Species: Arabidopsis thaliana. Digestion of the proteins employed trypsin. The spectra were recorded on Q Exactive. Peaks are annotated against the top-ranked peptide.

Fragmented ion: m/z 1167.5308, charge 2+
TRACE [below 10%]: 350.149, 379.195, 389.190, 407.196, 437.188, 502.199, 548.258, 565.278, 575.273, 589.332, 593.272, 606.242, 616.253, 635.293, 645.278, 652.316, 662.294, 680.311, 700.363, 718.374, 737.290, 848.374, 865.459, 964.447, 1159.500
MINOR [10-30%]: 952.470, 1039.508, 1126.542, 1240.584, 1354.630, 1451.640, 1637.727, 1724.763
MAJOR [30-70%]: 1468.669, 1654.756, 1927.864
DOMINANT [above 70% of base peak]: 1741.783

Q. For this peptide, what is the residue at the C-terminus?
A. The residue is lysine (K).

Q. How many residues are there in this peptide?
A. Length: 20 residues.

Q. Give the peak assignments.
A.
589.332  y5
718.374  y6 +E
952.470  y8 +SF
1039.508  y9 +S
1126.542  y10 +S
1240.584  y11 +N
1354.630  y12 +N
1468.669  y13 +N
1654.756  y14 +W
1741.783  y15 +S
1927.864  y16 +W
407.196  b4
593.272  b5 +W
680.311  b6 +S
700.363  y6-H2O
1451.640  y13-NH3
1637.727  y14-NH3
1724.763  y15-NH3
662.294  b6-H2O
848.374  b7-H2O
565.278  a5
652.316  a6
350.149  internal-YW

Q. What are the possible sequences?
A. SGVYWSWNNNSSSFENQLSK
Estimated probability: 0.99

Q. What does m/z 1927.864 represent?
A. You are looking at y16 at m/z 1927.864, which corresponds to the last 16 residues (WSWNNNSSSFENQLSK), charge 1+.

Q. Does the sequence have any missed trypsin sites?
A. None present.

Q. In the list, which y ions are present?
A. y5, y6, y8, y9, y10, y11, y12, y13, y14, y15 and y16.

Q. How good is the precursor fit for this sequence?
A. The error is +5.2 ppm relative to the theoretical m/z of 1167.5247.